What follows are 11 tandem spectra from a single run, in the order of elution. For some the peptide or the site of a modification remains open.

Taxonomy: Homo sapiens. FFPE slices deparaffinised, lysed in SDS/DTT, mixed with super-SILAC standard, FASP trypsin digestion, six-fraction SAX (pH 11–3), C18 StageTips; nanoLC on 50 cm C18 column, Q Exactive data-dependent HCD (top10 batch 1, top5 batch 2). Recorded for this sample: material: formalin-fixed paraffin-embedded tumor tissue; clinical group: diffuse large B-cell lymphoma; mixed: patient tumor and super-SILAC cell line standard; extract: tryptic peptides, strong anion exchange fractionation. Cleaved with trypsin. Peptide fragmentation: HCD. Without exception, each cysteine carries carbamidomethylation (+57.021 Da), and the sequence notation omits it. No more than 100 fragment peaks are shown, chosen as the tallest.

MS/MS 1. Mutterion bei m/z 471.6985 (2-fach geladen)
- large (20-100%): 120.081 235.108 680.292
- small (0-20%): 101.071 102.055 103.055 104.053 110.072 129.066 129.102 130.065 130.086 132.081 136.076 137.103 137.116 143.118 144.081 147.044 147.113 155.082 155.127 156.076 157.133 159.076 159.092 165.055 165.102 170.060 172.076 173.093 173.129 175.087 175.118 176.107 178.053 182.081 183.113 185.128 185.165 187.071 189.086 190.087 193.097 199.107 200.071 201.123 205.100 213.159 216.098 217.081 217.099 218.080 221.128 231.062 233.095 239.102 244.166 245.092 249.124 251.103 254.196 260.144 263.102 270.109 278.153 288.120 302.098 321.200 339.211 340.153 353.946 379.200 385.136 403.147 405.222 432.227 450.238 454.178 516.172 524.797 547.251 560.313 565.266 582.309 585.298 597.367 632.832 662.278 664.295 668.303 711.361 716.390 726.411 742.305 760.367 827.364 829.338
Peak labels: 147.113 (y1) | 278.153 (y2) | 379.200 (y3) | 450.238 (y4) | 565.266 (y5) | 680.292 (y6) | 827.364 (y7) | 263.102 (b2) | 129.102 (y1-H2O) | 130.086 (y1-NH3) | 260.144 (y2-H2O) | 432.227 (y4-H2O) | 547.251 (y5-H2O) | 662.278 (y6-H2O) | 245.092 (b2-H2O) | 235.108 (a2) | 155.082 (AT-H2O internal) | 159.076 (DA-CO internal) | 173.093 (AT internal) | 187.071 (DA internal) | 205.100 (TM-CO internal) | 231.062 (DD internal) | 233.095 (TM internal) | 270.109 (DAT-H2O internal) | 288.120 (DAT internal) | 302.098 (DDA internal) | 403.147 (DDAT internal) | 104.053 (imm(M)) | 120.081 (imm(F))
Putative IDs:
#1 N(+0.98)FDDATMK (prob. 99%)
Formula: C39H59N9O16S | Theoretical neutral mass: 941.3800 Da | Matched intensity: 58% | Residues the ladder does not order: none

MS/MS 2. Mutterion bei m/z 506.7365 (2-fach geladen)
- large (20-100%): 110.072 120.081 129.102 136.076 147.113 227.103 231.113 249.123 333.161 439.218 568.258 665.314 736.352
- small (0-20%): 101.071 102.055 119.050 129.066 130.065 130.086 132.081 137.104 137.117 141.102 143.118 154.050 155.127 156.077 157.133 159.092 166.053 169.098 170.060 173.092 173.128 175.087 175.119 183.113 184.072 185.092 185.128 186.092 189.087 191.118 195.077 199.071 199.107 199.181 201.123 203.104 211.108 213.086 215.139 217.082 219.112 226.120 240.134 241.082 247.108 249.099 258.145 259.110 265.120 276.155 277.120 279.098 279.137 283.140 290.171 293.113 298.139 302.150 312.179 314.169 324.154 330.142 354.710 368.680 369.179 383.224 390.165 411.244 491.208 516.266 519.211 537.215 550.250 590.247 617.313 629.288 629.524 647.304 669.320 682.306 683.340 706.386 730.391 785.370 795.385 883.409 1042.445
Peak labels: 147.113 (y1) | 276.155 (y2) | 439.218 (y3) | 568.258 (y4) | 665.314 (y5) | 333.161 (y5++) | 736.352 (y6) | 368.680 (y6++) | 277.120 (b2) | 129.102 (y1-H2O) | 130.086 (y1-NH3) | 258.145 (y2-H2O) | 550.250 (y4-H2O) | 647.304 (y5-H2O) | 324.154 (y5-H2O++) | 259.110 (b2-H2O) | 330.142 (b3-H2O) | 102.055 (a1) | 249.123 (a2) | 141.102 (AP-CO internal) | 169.098 (AP internal) | 191.118 (FA-CO internal) | 199.107 (PE-CO internal) | 219.112 (FA internal) | 227.103 (PE internal) | 265.120 (EY-CO internal) | 293.113 (EY internal) | 298.139 (APE internal) | 390.165 (PEY internal) | 519.211 (PEYE internal) | 120.081 (imm(F)) | 136.076 (imm(Y))
Putative IDs:
#1 Q(+0.98)FAPEYEK (prob. 99%)
Formula: C47H65N9O16 | Theoretical neutral mass: 1011.4549 Da | Matched intensity: 64% | Residues the ladder does not order: Q1-F2

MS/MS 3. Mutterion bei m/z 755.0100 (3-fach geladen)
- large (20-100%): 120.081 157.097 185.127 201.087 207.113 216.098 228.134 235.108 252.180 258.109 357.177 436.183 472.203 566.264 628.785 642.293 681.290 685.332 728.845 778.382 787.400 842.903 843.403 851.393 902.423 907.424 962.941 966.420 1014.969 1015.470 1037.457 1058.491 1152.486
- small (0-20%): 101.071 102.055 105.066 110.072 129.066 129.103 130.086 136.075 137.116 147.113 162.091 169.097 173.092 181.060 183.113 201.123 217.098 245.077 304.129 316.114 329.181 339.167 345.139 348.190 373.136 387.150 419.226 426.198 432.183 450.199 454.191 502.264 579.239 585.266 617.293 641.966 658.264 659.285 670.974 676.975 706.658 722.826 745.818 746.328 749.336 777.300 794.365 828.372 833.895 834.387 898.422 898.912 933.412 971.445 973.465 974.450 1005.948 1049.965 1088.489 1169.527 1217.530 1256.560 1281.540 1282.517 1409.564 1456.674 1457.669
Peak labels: 147.113 (y1) | 436.183 (y3) | 777.300 (y6) | 933.412 (y7) | 1169.527 (y9) | 585.266 (y9++) | 1256.560 (y10) | 628.785 (y10++) | 685.332 (y11++) | 1456.674 (y12) | 728.845 (y12++) | 778.382 (y13++) | 842.903 (y14++) | 907.424 (y15++) | 971.445 (y16++) | 1014.969 (y17++) | 1058.491 (y18++) | 235.108 (b2) | 450.199 (b4) | 579.239 (b5) | 129.103 (y1-H2O) | 130.086 (y1-NH3) | 1015.470 (y8-NH3) | 833.895 (y14-H2O++) | 834.387 (y14-NH3++) | 898.422 (y15-H2O++) | 898.912 (y15-NH3++) | 962.941 (y16-NH3++) | 1005.948 (y17-H2O++) | 217.098 (b2-H2O) | 304.129 (b3-H2O) | 432.183 (b4-H2O) | 1049.965 (b18-H2O++) | 207.113 (a2) | 749.336 (p-NH3+++) | 183.113 (SL-H2O internal) | 201.123 (SL internal) | 216.098 (SQ internal) | 245.077 (ED internal) | 258.109 (QE internal) | 345.139 (SQE internal) | 387.150 (QEE internal) | 101.071 (imm(Q)) | 102.055 (imm(E)) | 110.072 (imm(H)) | 120.081 (imm(F)) | 843.403 (y14++ M+1) | 1457.669 (y12 M+1)
Putative IDs:
#1 FSSQEEVSLSHVRPEDCEK (prob. 90%)
Formula: C94H147N27O36S | Theoretical neutral mass: 2262.0223 Da | Matched intensity: 52% | Residues the ladder does not order: H11-V12, P14-D16, C17-E18

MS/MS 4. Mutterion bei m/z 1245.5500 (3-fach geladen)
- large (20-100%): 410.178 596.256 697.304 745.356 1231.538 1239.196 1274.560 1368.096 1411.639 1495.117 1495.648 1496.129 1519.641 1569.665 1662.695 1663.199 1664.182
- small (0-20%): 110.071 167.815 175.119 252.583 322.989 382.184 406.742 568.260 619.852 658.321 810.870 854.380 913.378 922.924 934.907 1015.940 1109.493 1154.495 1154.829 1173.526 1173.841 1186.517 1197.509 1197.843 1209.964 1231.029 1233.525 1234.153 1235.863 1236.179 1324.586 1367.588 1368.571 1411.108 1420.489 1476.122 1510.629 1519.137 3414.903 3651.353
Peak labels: 175.119 (y1) | 658.321 (y7) | 745.356 (y8) | 810.870 (y16++) | 854.380 (y17++) | 922.924 (y18++) | 1015.940 (y19++) | 1231.538 (y24++) | 1324.586 (y26++) | 1368.096 (y27++) | 1411.639 (y28++) | 1476.122 (y29++) | 1519.641 (y30++) | 1663.199 (y32++) | 1173.841 (y34+++) | 410.178 (b5) | 596.256 (b6) | 697.304 (b7) | 913.378 (b9) | 1186.517 (b12) | 1495.648 (b29++) | 1510.629 (y30-H2O++) | 382.184 (a5) | 568.260 (a6) | 110.071 (imm(H))
Putative IDs:
#1 GSAGHWTSESSVSGSTGQ(+0.98)WHSESGSFRPDSPGSGNAR (prob. 70%)
#2 GSAGHWTSESSVSGSTGQWHSESGSFRPDSPGSGNAR as its M+1 isotope (prob. 20%)
The extra dalton could be deamidation or an isotope peak.

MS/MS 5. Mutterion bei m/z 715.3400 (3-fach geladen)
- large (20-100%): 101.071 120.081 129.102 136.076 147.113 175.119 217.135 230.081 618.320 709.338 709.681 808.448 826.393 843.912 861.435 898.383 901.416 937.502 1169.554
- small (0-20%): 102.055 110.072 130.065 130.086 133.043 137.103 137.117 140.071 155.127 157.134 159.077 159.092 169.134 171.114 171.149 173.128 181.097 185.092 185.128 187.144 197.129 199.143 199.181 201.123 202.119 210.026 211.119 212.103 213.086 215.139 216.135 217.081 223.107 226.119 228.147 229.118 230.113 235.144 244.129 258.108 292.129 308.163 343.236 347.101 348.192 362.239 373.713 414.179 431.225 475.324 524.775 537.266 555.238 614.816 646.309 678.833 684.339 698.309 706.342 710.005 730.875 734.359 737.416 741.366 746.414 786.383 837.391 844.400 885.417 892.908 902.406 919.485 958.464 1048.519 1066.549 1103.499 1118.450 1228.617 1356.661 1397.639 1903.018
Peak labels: 147.113 (y1) | 362.239 (y3) | 475.324 (y4) | 737.416 (y6) | 808.448 (y7) | 937.502 (y8) | 1228.617 (y10) | 614.816 (y10++) | 1356.661 (y12) | 678.833 (y12++) | 786.383 (y14++) | 843.912 (y15++) | 901.416 (y16++) | 230.113 (b2) | 129.102 (y1-H2O) | 130.086 (y1-NH3) | 919.485 (y8-H2O) | 1048.519 (y9-NH3) | 524.775 (y9-NH3++) | 734.359 (y13-NH3++) | 892.908 (y16-NH3++) | 212.103 (b2-H2O) | 213.086 (b2-NH3) | 555.238 (b5-H2O) | 898.383 (b9-H2O) | 101.071 (a1) | 202.119 (a2) | 709.338 (p-H2O+++) | 709.681 (p-NH3+++) | 173.128 (IS-CO internal) | 187.144 (TI-CO internal) | 197.129 (TI-H2O internal) | 201.123 (IS internal) | 215.139 (TI internal) | 216.135 (SK internal) | 229.118 (ID internal) | 258.108 (QE internal) | 292.129 (YQ internal) | 102.055 (imm(E)) | 120.081 (imm(F)) | 136.076 (imm(Y))
Putative IDs:
#1 QTIDN(+0.98)SQGAYQEAFDISKK (prob. 80%)
#2 QTIDNSQ(+0.98)GAYQEAFDISKK (prob. 5%)
Localization is not certain.

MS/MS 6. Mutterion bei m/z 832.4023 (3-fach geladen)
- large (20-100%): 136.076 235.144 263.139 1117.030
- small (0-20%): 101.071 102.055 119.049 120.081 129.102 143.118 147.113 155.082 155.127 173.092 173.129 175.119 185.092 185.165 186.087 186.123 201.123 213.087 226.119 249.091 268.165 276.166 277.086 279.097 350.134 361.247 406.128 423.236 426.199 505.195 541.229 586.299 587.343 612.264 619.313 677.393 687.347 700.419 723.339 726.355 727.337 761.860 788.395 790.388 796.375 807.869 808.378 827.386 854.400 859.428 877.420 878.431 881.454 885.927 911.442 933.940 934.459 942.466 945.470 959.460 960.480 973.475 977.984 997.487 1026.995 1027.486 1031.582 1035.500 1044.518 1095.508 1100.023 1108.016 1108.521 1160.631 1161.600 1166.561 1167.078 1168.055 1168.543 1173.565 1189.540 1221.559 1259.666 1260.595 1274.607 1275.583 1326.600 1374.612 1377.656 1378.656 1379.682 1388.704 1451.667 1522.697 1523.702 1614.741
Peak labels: 175.119 (y1) | 276.166 (y2) | 423.236 (y3) | 586.299 (y4) | 687.347 (y5) | 788.395 (y6) | 859.428 (y7) | 973.475 (y8) | 1044.518 (y9) | 1173.565 (y10) | 1274.607 (y11) | 1614.741 (y14) | 807.869 (y14++) | 885.927 (y15++) | 942.466 (y16++) | 977.984 (y17++) | 1035.500 (y18++) | 1117.030 (y19++) | 1166.561 (y20++) | 263.139 (b2) | 426.199 (b3) | 541.229 (b4) | 612.264 (b5) | 881.454 (b7) | 1451.667 (b12) | 726.355 (b12++) | 1522.697 (b13) | 761.860 (b13++) | 854.400 (b15++) | 1027.486 (y9-NH3) | 877.420 (y15-NH3++) | 933.940 (y16-NH3++) | 1026.995 (y18-NH3++) | 1108.016 (y19-H2O++) | 1108.521 (y19-NH3++) | 960.480 (b8-H2O) | 235.144 (a2) | 155.082 (AT-H2O internal) | 173.092 (AT internal) | 186.087 (AN internal) | 226.119 (PQ internal) | 279.097 (YD internal) | 350.134 (YDA internal) | 101.071 (imm(Q)) | 102.055 (imm(E)) | 120.081 (imm(F)) | 136.076 (imm(Y)) | 1523.702 (b13 M+1)
Putative IDs:
#1 YVYDALRPQDTEANATTYFTR (prob. 99%)
Formula: C111H163N29O37 | Theoretical neutral mass: 2494.1765 Da | Matched intensity: 77% | Residues the ladder does not order: P8-D10

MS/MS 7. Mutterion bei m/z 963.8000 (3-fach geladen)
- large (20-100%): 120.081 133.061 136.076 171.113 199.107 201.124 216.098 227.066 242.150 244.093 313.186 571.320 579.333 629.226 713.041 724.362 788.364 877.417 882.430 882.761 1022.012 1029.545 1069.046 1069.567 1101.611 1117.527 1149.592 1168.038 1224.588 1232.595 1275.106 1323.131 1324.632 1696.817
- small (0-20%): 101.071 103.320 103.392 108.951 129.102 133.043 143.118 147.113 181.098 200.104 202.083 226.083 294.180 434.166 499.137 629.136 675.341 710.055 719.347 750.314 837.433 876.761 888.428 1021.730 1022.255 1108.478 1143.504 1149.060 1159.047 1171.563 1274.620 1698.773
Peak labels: 147.113 (y1) | 724.362 (y6) | 837.433 (y7) | 1324.632 (y12) | 1117.527 (y19++) | 1168.038 (y20++) | 1224.588 (y21++) | 1275.106 (y22++) | 882.761 (y23+++) | 244.093 (b2) | 129.102 (y1-H2O) | 877.417 (y15-H2O++) | 1159.047 (y20-H2O++) | 226.083 (b2-H2O) | 227.066 (b2-NH3) | 216.098 (a2) | 101.071 (imm(Q)) | 120.081 (imm(F)) | 136.076 (imm(Y))
Putative IDs:
#1 DQPTLTFQ(+0.98)SVYHFTNSGQLYSQAQK (prob. 90%)
Formula: C129H189N33O43 | Theoretical neutral mass: 2888.3617 Da | Matched intensity: 33% | Residues the ladder does not order: D1-Q2, F7-F13, T14-Q18, Y20-Q24

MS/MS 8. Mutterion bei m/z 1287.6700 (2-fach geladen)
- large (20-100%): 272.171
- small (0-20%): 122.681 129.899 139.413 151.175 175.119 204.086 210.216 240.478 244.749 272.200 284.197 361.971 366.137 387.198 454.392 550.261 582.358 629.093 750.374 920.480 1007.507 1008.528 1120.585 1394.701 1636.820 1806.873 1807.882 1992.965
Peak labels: 175.119 (y1) | 272.171 (y2) | 387.198 (y3) | 550.261 (y4) | 750.374 (y6) | 920.480 (y8) | 1007.507 (y9) | 1120.585 (y10) | 1636.820 (y16) | 1807.882 (y19) | 1992.965 (y21) | 284.197 (b3) | 582.358 (b7)
Putative IDs:
#1 VLAAGGLGQGGGGGQ(+0.98)SSVLSGISLYDPR (prob. 75%)
#2 VLAAGGLGQGGGGGQSSVLSGISLYDPR as its M+1 isotope (prob. 10%)
#3 VLAAGGLGQ(+0.98)GGGGGQSSVLSGISLYDPR (prob. 5%)

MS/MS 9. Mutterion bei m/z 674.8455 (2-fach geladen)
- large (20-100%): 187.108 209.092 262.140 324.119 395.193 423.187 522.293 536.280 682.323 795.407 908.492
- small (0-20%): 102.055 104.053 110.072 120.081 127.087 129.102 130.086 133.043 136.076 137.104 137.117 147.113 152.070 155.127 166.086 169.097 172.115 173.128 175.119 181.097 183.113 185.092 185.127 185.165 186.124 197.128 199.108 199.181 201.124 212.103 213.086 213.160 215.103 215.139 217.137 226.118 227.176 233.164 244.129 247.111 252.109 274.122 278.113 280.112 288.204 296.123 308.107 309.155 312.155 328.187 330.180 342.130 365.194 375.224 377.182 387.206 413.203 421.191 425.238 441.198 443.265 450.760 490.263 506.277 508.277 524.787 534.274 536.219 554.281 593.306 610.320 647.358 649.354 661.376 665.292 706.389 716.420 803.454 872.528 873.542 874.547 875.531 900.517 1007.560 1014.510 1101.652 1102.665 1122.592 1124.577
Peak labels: 147.113 (y1) | 262.140 (y2) | 375.224 (y3) | 522.293 (y4) | 682.323 (y5) | 795.407 (y6) | 908.492 (y7) | 1007.560 (y8) | 1122.592 (y9) | 610.320 (y10++) | 342.130 (b3) | 441.198 (b4) | 554.281 (b5) | 129.102 (y1-H2O) | 130.086 (y1-NH3) | 244.129 (y2-H2O) | 665.292 (y5-NH3) | 209.092 (b2-H2O) | 324.119 (b3-H2O) | 423.187 (b4-H2O) | 649.354 (b6-H2O) | 102.055 (a1) | 199.108 (a2) | 413.203 (a4) | 185.092 (PN(+0.98)-CO internal) | 185.165 (VL-CO internal) | 187.108 (N(+0.98)V-CO internal) | 199.181 (LI-CO internal) | 213.086 (PN(+0.98) internal) | 213.160 (VL internal) | 215.103 (N(+0.98)V internal) | 227.176 (LI internal) | 274.122 (IC internal) | 280.112 (CF-CO internal) | 308.107 (CF internal) | 312.155 (PN(+0.98)V internal) | 328.187 (N(+0.98)VL internal) | 387.206 (LIC internal) | 421.191 (ICF internal) | 425.238 (PN(+0.98)VL internal) | 534.274 (LICF internal) | 536.219 (CFID internal) | 120.081 (imm(F)) | 133.043 (imm(C(cam)))
Putative IDs:
#1 EPN(+0.98)VLICFIDK (prob. 99%)
Formula: C61H97N13O19S | Theoretical neutral mass: 1347.6744 Da | Matched intensity: 69% | Residues the ladder does not order: none

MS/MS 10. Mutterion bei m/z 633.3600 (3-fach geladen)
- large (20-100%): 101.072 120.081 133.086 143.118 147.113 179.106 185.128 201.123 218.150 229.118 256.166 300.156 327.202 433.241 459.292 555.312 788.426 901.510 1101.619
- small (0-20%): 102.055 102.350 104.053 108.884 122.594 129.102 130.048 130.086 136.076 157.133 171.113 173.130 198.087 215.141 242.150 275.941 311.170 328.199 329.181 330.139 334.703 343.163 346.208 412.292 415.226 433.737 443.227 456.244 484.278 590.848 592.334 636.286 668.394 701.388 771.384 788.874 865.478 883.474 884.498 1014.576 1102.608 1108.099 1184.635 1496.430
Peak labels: 147.113 (y1) | 218.150 (y2) | 346.208 (y3) | 459.292 (y4) | 701.388 (y6) | 788.426 (y7) | 901.510 (y8) | 1014.576 (y9) | 1101.619 (y10) | 229.118 (b2) | 300.156 (b3) | 484.278 (b5) | 555.312 (b6) | 668.394 (b7) | 883.474 (b9) | 129.102 (y1-H2O) | 130.086 (y1-NH3) | 328.199 (y3-H2O) | 329.181 (y3-NH3) | 884.498 (y8-NH3) | 865.478 (b9-H2O) | 201.123 (a2) | 157.133 (AL-CO internal) | 185.128 (AL internal) | 242.150 (LQ internal) | 256.166 (AAL internal) | 327.202 (AALA internal) | 330.139 (SNQ internal) | 443.227 (ISNQ internal) | 101.072 (imm(Q)) | 102.055 (imm(E))
Putative IDs:
#1 VEAALALQSLISNQIQAK as its M+1 isotope (prob. 75%)
#2 VEAALALQ(+0.98)SLISNQIQAK (prob. 15%)
The extra dalton could be deamidation or an isotope peak.

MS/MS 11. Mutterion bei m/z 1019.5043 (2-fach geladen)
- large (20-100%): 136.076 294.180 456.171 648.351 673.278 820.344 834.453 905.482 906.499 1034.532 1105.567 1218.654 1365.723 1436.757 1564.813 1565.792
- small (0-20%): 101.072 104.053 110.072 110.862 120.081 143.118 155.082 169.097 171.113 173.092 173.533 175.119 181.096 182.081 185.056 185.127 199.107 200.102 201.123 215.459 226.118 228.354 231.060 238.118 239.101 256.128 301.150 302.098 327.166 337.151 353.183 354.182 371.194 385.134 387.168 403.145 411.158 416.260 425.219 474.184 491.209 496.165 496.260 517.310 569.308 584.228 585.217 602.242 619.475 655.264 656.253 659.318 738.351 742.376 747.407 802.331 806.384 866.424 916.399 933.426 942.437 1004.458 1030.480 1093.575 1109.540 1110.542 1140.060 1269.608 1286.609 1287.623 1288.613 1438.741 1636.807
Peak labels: 175.119 (y1) | 416.260 (y3) | 517.310 (y4) | 648.351 (y5) | 747.407 (y6) | 834.453 (y7) | 905.482 (y8) | 1034.532 (y9) | 1105.567 (y10) | 1218.654 (y11) | 1365.723 (y12) | 1436.757 (y13) | 1564.813 (y14) | 231.060 (b2) | 302.098 (b3) | 403.145 (b4) | 474.184 (b5) | 602.242 (b6) | 673.278 (b7) | 820.344 (b8) | 933.426 (b9) | 1004.458 (b10) | 385.134 (b4-H2O) | 456.171 (b5-H2O) | 584.228 (b6-H2O) | 585.217 (b6-NH3) | 655.264 (b7-H2O) | 656.253 (b7-NH3) | 802.331 (b8-H2O) | 916.399 (b9-NH3) | 155.082 (AT-H2O internal) | 173.092 (AT internal) | 185.127 (LA internal) | 200.102 (AQ internal) | 301.150 (TAQ internal) | 101.072 (imm(Q)) | 104.053 (imm(M)) | 120.081 (imm(F))
Putative IDs:
#1 N(+0.98)DATAQAFLAEASVMTQLR (prob. 99%)
Formula: C86H140N24O31S | Theoretical neutral mass: 2036.9837 Da | Matched intensity: 70% | Residues the ladder does not order: N1-D2, Q17-L18